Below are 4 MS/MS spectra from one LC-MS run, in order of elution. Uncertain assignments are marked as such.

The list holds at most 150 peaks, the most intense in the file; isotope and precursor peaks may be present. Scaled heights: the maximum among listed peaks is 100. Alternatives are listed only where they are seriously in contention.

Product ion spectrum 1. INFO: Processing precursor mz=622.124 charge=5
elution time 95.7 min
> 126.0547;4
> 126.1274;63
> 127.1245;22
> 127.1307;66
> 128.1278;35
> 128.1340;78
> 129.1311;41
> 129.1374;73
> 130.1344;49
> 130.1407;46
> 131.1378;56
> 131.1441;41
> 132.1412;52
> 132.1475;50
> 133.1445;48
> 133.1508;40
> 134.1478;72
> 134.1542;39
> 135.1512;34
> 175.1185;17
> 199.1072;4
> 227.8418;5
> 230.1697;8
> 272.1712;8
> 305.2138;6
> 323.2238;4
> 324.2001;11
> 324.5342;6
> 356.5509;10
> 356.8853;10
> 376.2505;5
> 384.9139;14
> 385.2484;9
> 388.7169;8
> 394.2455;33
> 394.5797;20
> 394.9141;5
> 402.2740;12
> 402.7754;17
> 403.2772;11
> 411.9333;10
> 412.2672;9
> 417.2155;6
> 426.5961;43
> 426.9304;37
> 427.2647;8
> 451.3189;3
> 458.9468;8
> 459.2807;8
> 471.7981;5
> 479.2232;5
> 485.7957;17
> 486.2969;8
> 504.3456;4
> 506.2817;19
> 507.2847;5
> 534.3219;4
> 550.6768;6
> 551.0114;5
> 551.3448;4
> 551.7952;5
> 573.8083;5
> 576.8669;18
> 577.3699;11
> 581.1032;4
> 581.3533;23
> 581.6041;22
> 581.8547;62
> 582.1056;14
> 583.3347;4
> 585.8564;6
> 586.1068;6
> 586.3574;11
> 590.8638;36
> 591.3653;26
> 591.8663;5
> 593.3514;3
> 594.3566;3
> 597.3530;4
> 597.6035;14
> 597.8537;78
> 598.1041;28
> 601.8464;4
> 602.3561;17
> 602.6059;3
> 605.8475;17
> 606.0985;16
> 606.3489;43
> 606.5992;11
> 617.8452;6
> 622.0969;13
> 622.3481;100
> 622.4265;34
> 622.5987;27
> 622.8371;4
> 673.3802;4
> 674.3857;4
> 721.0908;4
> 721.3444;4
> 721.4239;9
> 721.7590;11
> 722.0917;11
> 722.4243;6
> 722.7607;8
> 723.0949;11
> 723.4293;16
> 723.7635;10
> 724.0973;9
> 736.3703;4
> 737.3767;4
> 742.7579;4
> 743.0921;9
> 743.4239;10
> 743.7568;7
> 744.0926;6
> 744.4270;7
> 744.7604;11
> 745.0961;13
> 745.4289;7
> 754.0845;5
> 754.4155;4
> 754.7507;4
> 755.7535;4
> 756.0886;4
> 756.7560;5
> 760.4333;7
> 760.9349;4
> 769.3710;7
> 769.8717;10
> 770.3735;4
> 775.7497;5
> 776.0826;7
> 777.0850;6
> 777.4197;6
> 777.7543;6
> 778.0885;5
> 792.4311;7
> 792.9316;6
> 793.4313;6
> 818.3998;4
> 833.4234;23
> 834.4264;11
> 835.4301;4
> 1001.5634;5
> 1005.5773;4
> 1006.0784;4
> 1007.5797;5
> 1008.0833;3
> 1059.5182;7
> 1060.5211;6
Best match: [TMTpro]-RRPGAQPLPPPPPSQS[Phospho]PEPTEPHPR [favoured, 65%]; or [TMTpro]-RRPGAQPLPPPPPS[Phospho]QSPEPTEPHPR [outside chance, 30%]
The site of the modification is ambiguous.
Fragment assignments for the first candidate:
m/z 126.1274: reporter ion
m/z 127.1245: reporter ion
m/z 127.1307: reporter ion
m/z 128.1278: reporter ion
m/z 128.1340: reporter ion
m/z 129.1311: reporter ion
m/z 129.1374: reporter ion
m/z 130.1344: reporter ion
m/z 130.1407: reporter ion
m/z 131.1378: reporter ion
m/z 131.1441: reporter ion
m/z 132.1412: reporter ion
m/z 132.1475: reporter ion
m/z 133.1445: reporter ion
m/z 133.1508: reporter ion
m/z 134.1478: reporter ion
m/z 134.1542: reporter ion
m/z 135.1512: reporter ion
m/z 175.1185: y1
m/z 272.1712: y2
m/z 305.2138: whole tag
m/z 324.2001: b6+++
m/z 324.5342: b6+++ M+1
m/z 356.5509: b7+++
m/z 356.8853: b7+++ M+1
m/z 394.2455: b8+++
m/z 394.5797: b8+++ M+1
m/z 394.9141: b8+++ M+2
m/z 417.2155: y7++
m/z 426.5961: b9+++
m/z 426.9304: b9+++ M+1
m/z 427.2647: b9+++ M+2
m/z 458.9468: b10+++
m/z 459.2807: b10+++ M+1
m/z 485.7957: b6++
m/z 486.2969: b6++ M+1
m/z 506.2817: y4
m/z 507.2847: y4 M+1
m/z 534.3219: b7++
m/z 581.8547: b8-H2O++
m/z 590.8638: b8++
m/z 591.3653: b8++ M+1
m/z 591.8663: b8++ M+2
m/z 736.3703: y6
m/z 769.3710: y14-H3PO4++
m/z 769.8717: y14-H3PO4++ M+1
m/z 770.3735: y14-H3PO4++ M+2
m/z 833.4234: y7
m/z 834.4264: y7 M+1
m/z 835.4301: y7 M+2
m/z 1059.5182: y9
m/z 1060.5211: y9 M+1

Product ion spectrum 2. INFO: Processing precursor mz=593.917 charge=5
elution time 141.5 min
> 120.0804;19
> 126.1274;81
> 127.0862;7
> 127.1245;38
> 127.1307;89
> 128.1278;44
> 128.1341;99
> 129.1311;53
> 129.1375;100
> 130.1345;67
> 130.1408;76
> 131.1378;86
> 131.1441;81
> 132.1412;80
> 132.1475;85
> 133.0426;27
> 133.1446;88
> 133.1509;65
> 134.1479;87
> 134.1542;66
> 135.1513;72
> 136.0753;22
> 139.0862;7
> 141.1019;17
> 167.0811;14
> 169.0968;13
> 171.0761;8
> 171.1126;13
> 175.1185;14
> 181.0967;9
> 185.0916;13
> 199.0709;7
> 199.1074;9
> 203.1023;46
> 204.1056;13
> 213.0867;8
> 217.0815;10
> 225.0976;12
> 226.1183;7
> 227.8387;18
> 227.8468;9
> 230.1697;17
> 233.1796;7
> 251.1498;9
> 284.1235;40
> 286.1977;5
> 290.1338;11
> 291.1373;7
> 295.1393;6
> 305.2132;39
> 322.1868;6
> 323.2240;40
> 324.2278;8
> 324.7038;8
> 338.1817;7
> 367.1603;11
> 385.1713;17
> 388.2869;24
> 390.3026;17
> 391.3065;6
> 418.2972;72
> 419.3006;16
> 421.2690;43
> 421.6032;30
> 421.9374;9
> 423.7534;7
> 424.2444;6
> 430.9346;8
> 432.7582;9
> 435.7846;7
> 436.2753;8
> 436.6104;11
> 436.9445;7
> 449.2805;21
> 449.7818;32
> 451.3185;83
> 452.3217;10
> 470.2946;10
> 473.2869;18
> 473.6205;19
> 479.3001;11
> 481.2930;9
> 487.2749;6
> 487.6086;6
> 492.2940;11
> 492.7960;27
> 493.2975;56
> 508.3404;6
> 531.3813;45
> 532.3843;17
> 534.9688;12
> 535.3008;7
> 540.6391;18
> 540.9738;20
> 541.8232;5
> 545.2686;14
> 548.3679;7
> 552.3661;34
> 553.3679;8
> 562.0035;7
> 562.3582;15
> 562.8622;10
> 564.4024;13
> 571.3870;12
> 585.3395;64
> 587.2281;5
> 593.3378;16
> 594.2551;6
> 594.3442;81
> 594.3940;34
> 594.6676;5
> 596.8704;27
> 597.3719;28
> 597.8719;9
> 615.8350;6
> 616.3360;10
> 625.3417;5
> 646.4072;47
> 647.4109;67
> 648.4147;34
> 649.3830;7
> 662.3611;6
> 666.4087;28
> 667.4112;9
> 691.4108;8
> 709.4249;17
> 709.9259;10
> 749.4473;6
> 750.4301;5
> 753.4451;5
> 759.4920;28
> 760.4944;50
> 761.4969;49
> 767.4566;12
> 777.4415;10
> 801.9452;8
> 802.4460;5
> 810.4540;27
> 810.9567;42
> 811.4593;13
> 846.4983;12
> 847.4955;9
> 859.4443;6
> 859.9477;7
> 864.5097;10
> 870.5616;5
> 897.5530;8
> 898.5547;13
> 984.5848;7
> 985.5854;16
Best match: [TMTpro]-ILC[Carbamidomethyl]K[TMTpro]S[Phospho]PQSDPADTPTNTK[TMTpro] [secure, 99%]
Fragment assignments:
m/z 126.1274: reporter ion
m/z 127.1245: reporter ion
m/z 127.1307: reporter ion
m/z 128.1278: reporter ion
m/z 128.1341: reporter ion
m/z 129.1311: reporter ion
m/z 129.1375: reporter ion
m/z 130.1345: reporter ion
m/z 130.1408: reporter ion
m/z 131.1378: reporter ion
m/z 131.1441: reporter ion
m/z 132.1412: reporter ion
m/z 132.1475: reporter ion
m/z 133.0426: C(cam) immonium
m/z 133.1446: reporter ion
m/z 133.1509: reporter ion
m/z 134.1479: reporter ion
m/z 134.1542: reporter ion
m/z 135.1513: reporter ion
m/z 284.1235: DPA internal
m/z 305.2132: whole tag
m/z 324.7038: y3-H2O++
m/z 385.1713: PADT internal
m/z 390.3026: a1
m/z 391.3065: a1 M+1
m/z 418.2972: b1
m/z 419.3006: b1 M+1
m/z 423.7534: y5-H2O++
m/z 424.2444: y5-NH3++
m/z 432.7582: y5++
m/z 451.3185: y1
m/z 452.3217: y1 M+1
m/z 531.3813: b2
m/z 532.3843: b2 M+1
m/z 552.3661: y2
m/z 553.3679: y2 M+1
m/z 562.3582: b4++
m/z 562.8622: b4++ M+1
m/z 596.8704: b5-H3PO4++
m/z 597.3719: b5-H3PO4++ M+1
m/z 597.8719: b5-H3PO4++ M+2
m/z 615.8350: y9-H2O++
m/z 649.3830: y3-NH3
m/z 666.4087: y3
m/z 667.4112: y3 M+1
m/z 691.4108: b3
m/z 709.4249: b7-H3PO4++
m/z 709.9259: b7-H3PO4++ M+1
m/z 749.4473: y4-H2O
m/z 750.4301: y4-NH3
m/z 767.4566: y4
m/z 810.4540: b9-H3PO4++
m/z 810.9567: b9-H3PO4++ M+1
m/z 811.4593: b9-H3PO4++ M+2
m/z 846.4983: y5-H2O
m/z 847.4955: y5-H2O M+1
m/z 859.4443: b9++
m/z 859.9477: b9++ M+1
m/z 864.5097: y5

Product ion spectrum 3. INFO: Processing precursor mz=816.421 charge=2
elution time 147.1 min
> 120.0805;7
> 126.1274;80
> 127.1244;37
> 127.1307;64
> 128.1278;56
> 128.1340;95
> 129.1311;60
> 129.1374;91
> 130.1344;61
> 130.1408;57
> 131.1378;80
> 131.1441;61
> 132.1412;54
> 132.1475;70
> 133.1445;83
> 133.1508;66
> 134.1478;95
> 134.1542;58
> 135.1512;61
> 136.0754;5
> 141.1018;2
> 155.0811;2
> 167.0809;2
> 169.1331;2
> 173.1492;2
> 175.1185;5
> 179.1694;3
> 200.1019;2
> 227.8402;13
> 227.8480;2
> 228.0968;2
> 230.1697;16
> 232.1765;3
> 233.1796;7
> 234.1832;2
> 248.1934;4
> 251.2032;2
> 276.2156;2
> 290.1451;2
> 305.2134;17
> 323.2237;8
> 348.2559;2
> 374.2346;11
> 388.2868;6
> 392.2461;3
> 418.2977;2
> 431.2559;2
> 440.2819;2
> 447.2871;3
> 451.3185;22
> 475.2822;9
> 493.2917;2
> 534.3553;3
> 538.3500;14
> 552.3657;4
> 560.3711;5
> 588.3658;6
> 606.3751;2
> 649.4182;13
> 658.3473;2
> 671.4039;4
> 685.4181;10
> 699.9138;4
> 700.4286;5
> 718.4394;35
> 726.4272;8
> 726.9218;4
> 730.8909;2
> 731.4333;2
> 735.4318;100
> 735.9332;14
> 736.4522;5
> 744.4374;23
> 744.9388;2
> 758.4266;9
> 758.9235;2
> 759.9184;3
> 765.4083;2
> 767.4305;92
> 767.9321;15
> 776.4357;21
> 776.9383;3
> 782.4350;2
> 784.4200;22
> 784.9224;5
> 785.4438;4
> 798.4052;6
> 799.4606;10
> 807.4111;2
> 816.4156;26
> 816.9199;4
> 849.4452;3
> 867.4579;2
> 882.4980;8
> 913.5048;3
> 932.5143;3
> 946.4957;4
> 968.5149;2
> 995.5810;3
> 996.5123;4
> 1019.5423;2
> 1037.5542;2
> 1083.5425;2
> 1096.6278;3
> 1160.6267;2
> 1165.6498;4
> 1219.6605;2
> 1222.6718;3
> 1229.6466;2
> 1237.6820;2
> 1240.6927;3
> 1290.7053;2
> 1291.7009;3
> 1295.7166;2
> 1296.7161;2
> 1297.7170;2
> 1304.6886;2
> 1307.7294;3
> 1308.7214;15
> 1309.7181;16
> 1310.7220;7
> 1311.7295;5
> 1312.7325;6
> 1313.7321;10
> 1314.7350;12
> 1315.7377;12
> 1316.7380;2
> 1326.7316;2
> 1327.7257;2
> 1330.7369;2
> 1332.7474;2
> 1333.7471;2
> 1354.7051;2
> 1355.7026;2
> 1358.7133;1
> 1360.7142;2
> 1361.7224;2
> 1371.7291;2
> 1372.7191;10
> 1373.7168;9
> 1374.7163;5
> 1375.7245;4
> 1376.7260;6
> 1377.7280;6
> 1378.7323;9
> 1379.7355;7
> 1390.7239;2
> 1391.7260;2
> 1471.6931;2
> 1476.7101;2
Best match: [TMTpro]-S[Phospho]TLM[Oxidation]NFSK[TMTpro] [favoured, 70%]; or [TMTpro]-ST[Phospho]LM[Oxidation]NFSK[TMTpro] [outside chance, 25%]
The site of the modification is ambiguous.
Fragment assignments for the first candidate:
m/z 120.0805: F immonium
m/z 126.1274: reporter ion
m/z 127.1244: reporter ion
m/z 127.1307: reporter ion
m/z 128.1278: reporter ion
m/z 128.1340: reporter ion
m/z 129.1311: reporter ion
m/z 129.1374: reporter ion
m/z 130.1344: reporter ion
m/z 130.1408: reporter ion
m/z 131.1378: reporter ion
m/z 131.1441: reporter ion
m/z 132.1412: reporter ion
m/z 132.1475: reporter ion
m/z 133.1445: reporter ion
m/z 133.1508: reporter ion
m/z 134.1478: reporter ion
m/z 134.1542: reporter ion
m/z 135.1512: reporter ion
m/z 305.2134: whole tag
m/z 451.3185: y1
m/z 475.2822: b2-H3PO4
m/z 538.3500: y2
m/z 588.3658: b3-H3PO4
m/z 658.3473: a3
m/z 685.4181: y3
m/z 767.4305: p-H3PO4++
m/z 767.9321: p-H3PO4++ M+1
m/z 782.4350: y4-NH3
m/z 784.4200: p-CH4SO++
m/z 784.9224: p-CH4SO++ M+1
m/z 799.4606: y4
m/z 807.4111: p-H2O++
m/z 816.4156: p++
m/z 816.9199: p++ M+1
m/z 849.4452: b5-H3PO4
m/z 882.4980: y5-CH4SO
m/z 946.4957: y5
m/z 995.5810: y6-CH4SO
m/z 996.5123: b6-H3PO4
m/z 1083.5425: b7-H3PO4
m/z 1096.6278: y7-CH4SO
m/z 1160.6267: y7

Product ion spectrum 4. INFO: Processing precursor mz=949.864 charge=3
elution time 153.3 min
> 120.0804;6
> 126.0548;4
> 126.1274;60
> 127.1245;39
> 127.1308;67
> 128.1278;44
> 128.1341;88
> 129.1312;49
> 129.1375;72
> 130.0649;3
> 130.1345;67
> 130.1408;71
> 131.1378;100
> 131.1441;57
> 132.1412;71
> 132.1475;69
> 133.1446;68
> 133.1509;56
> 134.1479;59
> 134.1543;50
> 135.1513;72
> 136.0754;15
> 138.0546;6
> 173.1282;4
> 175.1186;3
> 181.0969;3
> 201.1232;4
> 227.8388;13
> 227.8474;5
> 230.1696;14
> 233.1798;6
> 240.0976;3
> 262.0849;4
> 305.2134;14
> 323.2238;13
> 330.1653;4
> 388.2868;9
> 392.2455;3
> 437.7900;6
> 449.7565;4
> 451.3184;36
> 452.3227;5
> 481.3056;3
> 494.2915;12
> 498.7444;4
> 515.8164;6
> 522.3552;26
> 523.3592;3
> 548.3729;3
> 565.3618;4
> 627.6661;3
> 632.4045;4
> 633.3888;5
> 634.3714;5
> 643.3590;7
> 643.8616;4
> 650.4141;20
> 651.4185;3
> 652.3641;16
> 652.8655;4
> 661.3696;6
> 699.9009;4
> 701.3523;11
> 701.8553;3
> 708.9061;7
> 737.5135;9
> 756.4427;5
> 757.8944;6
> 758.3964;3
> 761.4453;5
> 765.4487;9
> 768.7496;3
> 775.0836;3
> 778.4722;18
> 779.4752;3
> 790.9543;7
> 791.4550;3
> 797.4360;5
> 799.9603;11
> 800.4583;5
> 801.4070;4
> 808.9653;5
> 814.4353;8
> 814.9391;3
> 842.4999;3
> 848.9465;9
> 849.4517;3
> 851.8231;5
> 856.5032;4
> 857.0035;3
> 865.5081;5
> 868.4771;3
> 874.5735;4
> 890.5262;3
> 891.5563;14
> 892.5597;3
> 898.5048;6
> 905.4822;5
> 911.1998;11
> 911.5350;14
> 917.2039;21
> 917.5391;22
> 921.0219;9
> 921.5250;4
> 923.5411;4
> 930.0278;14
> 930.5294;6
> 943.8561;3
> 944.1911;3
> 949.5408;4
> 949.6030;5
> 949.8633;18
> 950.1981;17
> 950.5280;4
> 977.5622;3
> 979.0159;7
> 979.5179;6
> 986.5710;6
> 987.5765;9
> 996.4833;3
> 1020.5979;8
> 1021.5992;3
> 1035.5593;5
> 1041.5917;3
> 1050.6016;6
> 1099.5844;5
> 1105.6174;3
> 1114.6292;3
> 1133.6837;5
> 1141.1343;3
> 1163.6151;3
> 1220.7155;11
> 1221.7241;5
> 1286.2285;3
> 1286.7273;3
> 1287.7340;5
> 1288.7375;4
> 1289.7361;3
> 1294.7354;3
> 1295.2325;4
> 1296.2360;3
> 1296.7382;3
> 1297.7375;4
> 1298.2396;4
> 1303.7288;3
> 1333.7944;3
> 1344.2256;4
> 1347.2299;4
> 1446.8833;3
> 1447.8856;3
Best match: [TMTpro]-K[TMTpro]HSS[Phospho]TGDLLSLELQQAK[TMTpro] [probable, 95%]
Fragment assignments:
m/z 126.1274: reporter ion
m/z 127.1245: reporter ion
m/z 127.1308: reporter ion
m/z 128.1278: reporter ion
m/z 128.1341: reporter ion
m/z 129.1312: reporter ion
m/z 129.1375: reporter ion
m/z 130.1345: reporter ion
m/z 130.1408: reporter ion
m/z 131.1378: reporter ion
m/z 131.1441: reporter ion
m/z 132.1412: reporter ion
m/z 132.1475: reporter ion
m/z 133.1446: reporter ion
m/z 133.1509: reporter ion
m/z 134.1479: reporter ion
m/z 134.1543: reporter ion
m/z 135.1513: reporter ion
m/z 173.1282: LS-CO internal
m/z 201.1232: LS internal
m/z 305.2134: whole tag
m/z 330.1653: SLE internal
m/z 437.7900: b2++
m/z 451.3184: y1
m/z 452.3227: y1 M+1
m/z 481.3056: b3++
m/z 515.8164: b4-H3PO4++
m/z 522.3552: y2
m/z 523.3592: y2 M+1
m/z 632.4045: y3-H2O
m/z 633.3888: y3-NH3
m/z 650.4141: y3
m/z 651.4185: y3 M+1
m/z 652.3641: b7-H3PO4++
m/z 652.8655: b7-H3PO4++ M+1
m/z 701.3523: b7++
m/z 701.8553: b7++ M+1
m/z 708.9061: b8-H3PO4++
m/z 737.5135: b1
m/z 757.8944: b8++
m/z 758.3964: b8++ M+1
m/z 761.4453: y4-NH3
m/z 765.4487: b9-H3PO4++
m/z 778.4722: y4
m/z 779.4752: y4 M+1
m/z 808.9653: b10-H3PO4++
m/z 814.4353: b9++
m/z 814.9391: b9++ M+1
m/z 848.9465: b10-H2O++
m/z 849.4517: b10-H2O++ M+1
m/z 865.5081: b11-H3PO4++
m/z 874.5735: b2
m/z 891.5563: y5
m/z 892.5597: y5 M+1
m/z 905.4822: b11-H2O++
m/z 917.2039: p-H3PO4+++
m/z 917.5391: p-H3PO4+++ M+1
m/z 930.0278: b12-H3PO4++
m/z 930.5294: b12-H3PO4++ M+1
m/z 943.8561: p-H2O+++
m/z 944.1911: p-H2O+++ M+1
m/z 949.8633: p+++
m/z 950.1981: p+++ M+1
m/z 950.5280: p+++ M+2
m/z 979.0159: b12++
m/z 979.5179: b12++ M+1
m/z 986.5710: b13-H3PO4++
m/z 1020.5979: y6
m/z 1021.5992: y6 M+1
m/z 1035.5593: b13++
m/z 1050.6016: b14-H3PO4++
m/z 1099.5844: b14++
m/z 1114.6292: b15-H3PO4++
m/z 1133.6837: y7
m/z 1163.6151: b15++
m/z 1220.7155: y8
m/z 1221.7241: y8 M+1
m/z 1303.7288: b7-H3PO4
m/z 1333.7944: y9
m/z 1446.8833: y10
m/z 1447.8856: y10 M+1

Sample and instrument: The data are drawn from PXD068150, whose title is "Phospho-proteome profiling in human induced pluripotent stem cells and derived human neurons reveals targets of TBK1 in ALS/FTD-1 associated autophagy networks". This sample is of Homo sapiens origin. Recorded for this sample: method: TMTpro 18-plex, Orbitrap HCD MS2. The protease used was trypsin. The experiment used HCD for fragmentation.